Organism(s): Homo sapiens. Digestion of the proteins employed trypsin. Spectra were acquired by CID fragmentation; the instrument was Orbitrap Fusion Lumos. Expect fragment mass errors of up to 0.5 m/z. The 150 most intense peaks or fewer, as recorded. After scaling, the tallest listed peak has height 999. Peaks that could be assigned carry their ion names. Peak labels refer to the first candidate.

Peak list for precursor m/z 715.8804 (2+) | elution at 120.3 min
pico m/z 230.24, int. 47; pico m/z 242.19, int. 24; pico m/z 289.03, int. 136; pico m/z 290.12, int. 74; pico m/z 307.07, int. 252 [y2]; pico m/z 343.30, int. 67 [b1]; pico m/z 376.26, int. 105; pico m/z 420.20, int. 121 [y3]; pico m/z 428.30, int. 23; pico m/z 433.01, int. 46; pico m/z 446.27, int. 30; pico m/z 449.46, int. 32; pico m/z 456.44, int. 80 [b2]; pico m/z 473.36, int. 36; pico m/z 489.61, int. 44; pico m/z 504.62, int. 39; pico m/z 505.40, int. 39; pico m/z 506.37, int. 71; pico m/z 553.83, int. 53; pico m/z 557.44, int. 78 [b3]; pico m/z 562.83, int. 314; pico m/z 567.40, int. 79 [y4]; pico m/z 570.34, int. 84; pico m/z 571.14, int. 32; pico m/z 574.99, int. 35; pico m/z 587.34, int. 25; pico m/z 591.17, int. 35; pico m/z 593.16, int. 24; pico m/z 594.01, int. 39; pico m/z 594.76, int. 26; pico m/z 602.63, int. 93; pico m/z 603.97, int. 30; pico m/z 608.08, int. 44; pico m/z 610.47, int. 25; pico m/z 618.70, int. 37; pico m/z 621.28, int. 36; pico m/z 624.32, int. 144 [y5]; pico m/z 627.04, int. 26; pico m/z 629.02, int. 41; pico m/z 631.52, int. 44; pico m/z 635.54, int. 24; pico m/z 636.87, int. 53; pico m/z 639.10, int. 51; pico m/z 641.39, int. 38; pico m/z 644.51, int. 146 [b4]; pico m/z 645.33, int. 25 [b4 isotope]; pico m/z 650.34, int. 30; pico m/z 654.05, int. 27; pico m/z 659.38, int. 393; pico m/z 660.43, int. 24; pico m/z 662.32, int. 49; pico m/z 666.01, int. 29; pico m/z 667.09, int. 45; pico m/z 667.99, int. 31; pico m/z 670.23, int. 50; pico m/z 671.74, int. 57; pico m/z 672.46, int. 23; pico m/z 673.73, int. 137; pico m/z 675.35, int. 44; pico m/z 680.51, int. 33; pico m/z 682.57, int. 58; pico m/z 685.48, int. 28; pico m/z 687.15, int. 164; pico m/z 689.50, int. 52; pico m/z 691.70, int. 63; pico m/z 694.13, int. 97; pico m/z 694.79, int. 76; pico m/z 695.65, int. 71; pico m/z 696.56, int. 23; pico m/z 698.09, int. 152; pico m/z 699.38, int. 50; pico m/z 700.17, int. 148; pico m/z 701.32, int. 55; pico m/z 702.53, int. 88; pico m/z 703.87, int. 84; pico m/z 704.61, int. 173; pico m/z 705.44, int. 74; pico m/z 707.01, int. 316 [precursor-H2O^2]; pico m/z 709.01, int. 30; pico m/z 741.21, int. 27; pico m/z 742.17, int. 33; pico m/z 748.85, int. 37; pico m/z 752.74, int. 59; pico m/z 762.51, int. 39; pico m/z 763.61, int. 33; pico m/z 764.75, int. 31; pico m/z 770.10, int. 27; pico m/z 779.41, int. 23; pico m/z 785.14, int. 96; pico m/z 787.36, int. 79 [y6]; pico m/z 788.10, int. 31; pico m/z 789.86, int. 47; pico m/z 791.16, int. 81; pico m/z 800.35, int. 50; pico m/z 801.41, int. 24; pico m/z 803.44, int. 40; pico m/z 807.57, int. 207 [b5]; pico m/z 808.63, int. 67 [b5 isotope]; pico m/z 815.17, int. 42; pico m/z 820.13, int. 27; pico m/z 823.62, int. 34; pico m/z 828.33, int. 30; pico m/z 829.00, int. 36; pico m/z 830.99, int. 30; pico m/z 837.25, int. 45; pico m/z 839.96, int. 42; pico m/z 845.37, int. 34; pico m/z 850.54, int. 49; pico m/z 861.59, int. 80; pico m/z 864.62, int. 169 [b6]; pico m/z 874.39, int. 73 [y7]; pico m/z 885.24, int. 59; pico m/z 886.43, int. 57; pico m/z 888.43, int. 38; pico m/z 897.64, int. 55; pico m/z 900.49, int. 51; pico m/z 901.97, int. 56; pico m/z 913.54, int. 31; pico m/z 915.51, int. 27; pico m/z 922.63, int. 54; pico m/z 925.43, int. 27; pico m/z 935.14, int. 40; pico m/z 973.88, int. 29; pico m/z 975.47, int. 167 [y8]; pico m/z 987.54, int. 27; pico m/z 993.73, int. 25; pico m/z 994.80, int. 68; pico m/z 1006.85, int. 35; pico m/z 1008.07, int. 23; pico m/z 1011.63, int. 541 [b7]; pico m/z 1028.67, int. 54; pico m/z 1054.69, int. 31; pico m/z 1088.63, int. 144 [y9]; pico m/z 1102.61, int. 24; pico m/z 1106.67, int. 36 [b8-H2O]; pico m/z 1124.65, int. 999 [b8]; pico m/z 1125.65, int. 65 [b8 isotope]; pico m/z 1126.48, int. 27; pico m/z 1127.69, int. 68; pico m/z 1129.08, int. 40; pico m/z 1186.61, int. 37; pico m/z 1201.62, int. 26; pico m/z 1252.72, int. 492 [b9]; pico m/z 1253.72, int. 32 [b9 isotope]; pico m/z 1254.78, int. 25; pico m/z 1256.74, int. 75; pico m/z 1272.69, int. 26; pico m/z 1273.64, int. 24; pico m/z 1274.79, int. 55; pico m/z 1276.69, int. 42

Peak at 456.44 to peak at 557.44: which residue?
Subtraction gives 101.00, which matches the residue mass of threonine (T) (101.05).

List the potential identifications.
[TMT6plex]-LLTSYGFIQC[Carbamidomethyl], probability 99%